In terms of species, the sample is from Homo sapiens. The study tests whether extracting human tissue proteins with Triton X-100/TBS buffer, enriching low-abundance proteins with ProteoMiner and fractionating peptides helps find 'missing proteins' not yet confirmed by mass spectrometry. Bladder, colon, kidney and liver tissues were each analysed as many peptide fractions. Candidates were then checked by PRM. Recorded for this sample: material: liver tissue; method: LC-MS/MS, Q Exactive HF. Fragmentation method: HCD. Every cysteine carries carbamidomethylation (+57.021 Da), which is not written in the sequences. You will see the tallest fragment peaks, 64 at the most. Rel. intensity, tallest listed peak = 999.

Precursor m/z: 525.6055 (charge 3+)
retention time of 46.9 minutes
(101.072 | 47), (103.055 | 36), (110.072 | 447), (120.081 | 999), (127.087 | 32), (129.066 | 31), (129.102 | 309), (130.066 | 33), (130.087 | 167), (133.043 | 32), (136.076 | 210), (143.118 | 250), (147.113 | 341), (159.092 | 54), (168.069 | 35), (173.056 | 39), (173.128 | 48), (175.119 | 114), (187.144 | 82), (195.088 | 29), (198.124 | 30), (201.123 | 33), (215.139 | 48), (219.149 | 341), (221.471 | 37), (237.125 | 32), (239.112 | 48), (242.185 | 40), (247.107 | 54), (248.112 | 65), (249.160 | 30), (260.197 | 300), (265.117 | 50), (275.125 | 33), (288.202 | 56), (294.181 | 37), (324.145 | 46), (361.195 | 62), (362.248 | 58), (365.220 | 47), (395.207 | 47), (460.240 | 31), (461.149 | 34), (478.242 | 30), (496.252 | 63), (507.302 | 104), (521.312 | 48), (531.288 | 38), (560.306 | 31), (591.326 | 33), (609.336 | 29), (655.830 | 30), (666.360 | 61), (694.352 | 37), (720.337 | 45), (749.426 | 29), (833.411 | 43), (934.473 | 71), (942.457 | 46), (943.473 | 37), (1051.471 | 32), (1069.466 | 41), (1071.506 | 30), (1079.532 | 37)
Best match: FVSGLHTLCGAGDIK
Posterior probability: 0.99
Not ruled out: -
Modifications: only the fixed ones | Formula: C69H111N19O21S | Monoisotopic mass: 1573.7923 Da | Precursor mass error: +1.5 ppm | Explained intensity: 61% | Protein: Homogentisate 1,2-dioxygenase (HGD, Q93099) | Taxon: Homo sapiens | Stretches of unproven order: F1-L5, G10-D13
Labelled peaks: 147.113 = y1, 260.197 = y2, 560.306 = y6, 720.337 = y7, 833.411 = y8, 934.473 = y9, 1071.506 = y10, 129.102 = y1-H2O, 130.087 = y1-NH3, 242.185 = y2-H2O, 655.830 = y13-H2O^2, 219.149 = a2, 101.072 = int(GA-CO), 129.066 = int(GA), 173.056 = int(GD), 187.144 = int(TL-CO), 215.139 = int(TL), 239.112 = int(HT), 395.207 = int(SGLH), 110.072 = imm(H), 120.081 = imm(F), 133.043 = imm(C(cam))